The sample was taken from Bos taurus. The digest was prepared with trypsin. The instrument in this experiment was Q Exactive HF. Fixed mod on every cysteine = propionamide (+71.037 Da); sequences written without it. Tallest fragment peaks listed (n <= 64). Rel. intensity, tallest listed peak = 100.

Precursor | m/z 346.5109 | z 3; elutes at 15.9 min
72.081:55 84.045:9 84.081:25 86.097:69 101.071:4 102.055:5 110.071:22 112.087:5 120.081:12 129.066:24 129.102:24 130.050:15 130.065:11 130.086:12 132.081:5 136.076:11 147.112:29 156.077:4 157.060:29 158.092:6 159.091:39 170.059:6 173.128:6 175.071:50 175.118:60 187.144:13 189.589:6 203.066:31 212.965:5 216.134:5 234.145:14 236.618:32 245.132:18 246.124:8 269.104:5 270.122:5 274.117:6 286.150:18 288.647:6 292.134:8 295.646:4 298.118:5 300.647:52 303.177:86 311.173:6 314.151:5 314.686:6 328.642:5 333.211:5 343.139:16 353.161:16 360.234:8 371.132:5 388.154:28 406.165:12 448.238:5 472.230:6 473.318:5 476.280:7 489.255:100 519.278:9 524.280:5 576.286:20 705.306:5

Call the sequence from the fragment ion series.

Neutral precursor mass: 1036.511 Da, from m/z 346.5109 at charge 3+.

For the y series, read from the C-terminus and start from water plus a proton (19.018):
y1 147.112: +128.094 = K
y2 234.145: +87.033 = S
y3 333.211: +99.066 = V
y4 448.238: +115.027 = D
y5 519.278: +71.040 = A
Beyond the last y ion, up to the whole peptide (MH+): 518.24 = an open gap

b series, reading in from the N-terminus, initial value a proton (1.007):
b2 269.104: +268.097 = a gap consistent with H + M
b3 406.165: +137.061 = H
b? 705.306: +299.141 = an open gap
From the last b ion to the whole peptide (MH+ - H2O): 314.20 = an open gap

Between the cleavages of b 406.165 and y 519.278, by the precursor mass: 113.08 = L/I

What the steps support is <268.097>HLADVSK; they leave the rest open. I and L are not distinguished.

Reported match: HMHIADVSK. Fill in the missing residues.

268.097 Da is HM, whose residues add up to 268.099.
Its calculated mass is 1036.512 Da, and the precursor gives 1036.511.

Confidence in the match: very high
Fragment annotation: imm. L/I = 86.097; imm. V = 72.081; y1 = 147.112; b3-H2O = 388.154; imm. K-NH3 = 84.081; y1-H2O = 129.102; imm. H = 110.071; b6^2+ = 353.161; y2 = 234.145; y1-NH3 = 130.086; b3 = 406.165; y5 = 519.278; y4 = 448.238; y2-H2O = 216.134; y3 = 333.211; b6 = 705.306; b2 = 269.104; b5^2+ = 295.646